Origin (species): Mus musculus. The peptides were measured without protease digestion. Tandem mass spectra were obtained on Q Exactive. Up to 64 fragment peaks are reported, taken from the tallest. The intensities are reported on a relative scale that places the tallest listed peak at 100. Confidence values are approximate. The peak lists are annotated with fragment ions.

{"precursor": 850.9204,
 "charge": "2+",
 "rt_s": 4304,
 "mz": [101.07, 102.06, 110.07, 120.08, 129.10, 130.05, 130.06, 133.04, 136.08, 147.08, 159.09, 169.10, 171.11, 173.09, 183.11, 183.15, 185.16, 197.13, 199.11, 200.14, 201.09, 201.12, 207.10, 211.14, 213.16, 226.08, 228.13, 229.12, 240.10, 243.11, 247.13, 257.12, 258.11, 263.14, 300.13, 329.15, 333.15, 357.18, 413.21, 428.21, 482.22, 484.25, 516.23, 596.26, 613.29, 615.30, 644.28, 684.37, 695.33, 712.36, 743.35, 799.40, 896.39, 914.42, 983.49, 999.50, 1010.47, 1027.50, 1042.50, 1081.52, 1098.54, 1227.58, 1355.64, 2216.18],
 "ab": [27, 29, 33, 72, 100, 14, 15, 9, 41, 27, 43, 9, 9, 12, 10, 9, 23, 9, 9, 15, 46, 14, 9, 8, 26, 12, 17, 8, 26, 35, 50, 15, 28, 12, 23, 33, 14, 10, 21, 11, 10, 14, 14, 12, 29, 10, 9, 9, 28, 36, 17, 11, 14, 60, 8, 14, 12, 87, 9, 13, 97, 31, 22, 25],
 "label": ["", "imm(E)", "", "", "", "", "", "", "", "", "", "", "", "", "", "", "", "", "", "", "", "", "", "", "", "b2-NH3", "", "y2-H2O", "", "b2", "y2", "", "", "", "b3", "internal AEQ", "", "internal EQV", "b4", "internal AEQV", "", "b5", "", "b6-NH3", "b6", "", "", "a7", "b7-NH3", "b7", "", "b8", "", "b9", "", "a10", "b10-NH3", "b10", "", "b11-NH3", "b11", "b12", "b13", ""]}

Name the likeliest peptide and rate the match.
NQGLAEVSDIAEQVLD [very high, 99%]

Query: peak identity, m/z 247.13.
The peak at m/z 247.13 is y2: the last 2 residues (LD), charge 1+.

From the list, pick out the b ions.
b2, b3, b4, b5, b6, b7, b8, b9, b10, b11, b12 and b13.

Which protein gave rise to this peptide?
Retinoid-inducible serine carboxypeptidase (Scpep1, Q920A5), residues 224 to 239.

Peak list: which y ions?
y2.